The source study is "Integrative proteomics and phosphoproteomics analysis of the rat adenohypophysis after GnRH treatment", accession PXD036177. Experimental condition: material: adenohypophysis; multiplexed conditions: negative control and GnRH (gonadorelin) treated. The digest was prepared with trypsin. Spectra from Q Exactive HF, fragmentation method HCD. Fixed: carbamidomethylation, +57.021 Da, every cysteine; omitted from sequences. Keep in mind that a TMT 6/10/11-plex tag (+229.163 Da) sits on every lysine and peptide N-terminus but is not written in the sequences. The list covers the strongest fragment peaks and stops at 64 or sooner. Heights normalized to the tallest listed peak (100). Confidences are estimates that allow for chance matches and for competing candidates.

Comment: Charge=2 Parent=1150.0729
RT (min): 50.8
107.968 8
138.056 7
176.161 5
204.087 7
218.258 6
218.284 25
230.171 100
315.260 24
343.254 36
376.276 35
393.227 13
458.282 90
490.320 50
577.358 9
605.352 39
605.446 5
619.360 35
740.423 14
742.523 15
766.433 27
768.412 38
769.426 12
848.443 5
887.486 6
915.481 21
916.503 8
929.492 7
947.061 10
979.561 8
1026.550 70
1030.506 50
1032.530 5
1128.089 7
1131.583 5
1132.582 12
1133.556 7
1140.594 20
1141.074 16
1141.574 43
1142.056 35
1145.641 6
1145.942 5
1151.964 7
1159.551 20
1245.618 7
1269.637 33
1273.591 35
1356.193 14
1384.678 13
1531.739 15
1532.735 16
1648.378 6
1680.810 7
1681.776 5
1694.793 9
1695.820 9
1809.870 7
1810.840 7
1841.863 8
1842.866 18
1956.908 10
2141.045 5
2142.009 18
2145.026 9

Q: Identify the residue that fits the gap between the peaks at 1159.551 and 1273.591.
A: The residue mass of asparagine (N) is 114.043, which matches the gap of 114.040.

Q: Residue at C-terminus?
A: It is lysine (K).

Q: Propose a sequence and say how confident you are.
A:
- IDFYFDENPYFENK	0.99

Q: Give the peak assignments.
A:
- 376.276: y(1)
- 490.320: y(2)
- 619.360: y(3)
- 766.433: y(4)
- 929.492: y(5)
- 1026.550: y(6)
- 1140.594: y(7)
- 1269.637: y(8)
- 1384.678: y(9)
- 1531.739: y(10)
- 1694.793: y(11)
- 1841.863: y(12)
- 1956.908: y(13)
- 343.254: b(1)
- 458.282: b(2)
- 605.352: b(3)
- 768.412: b(4)
- 915.481: b(5)
- 1030.506: b(6)
- 1159.551: b(7)
- 1273.591: b(8)
- 315.260: a(1)
- 577.358: a(3)
- 740.423: a(4)
- 887.486: a(5)
- 1141.074: p-H2O++
- 1141.574: p-NH3++
- 230.171: whole tag
- 1532.735: y(10) iso1
- 1842.866: y(12) iso1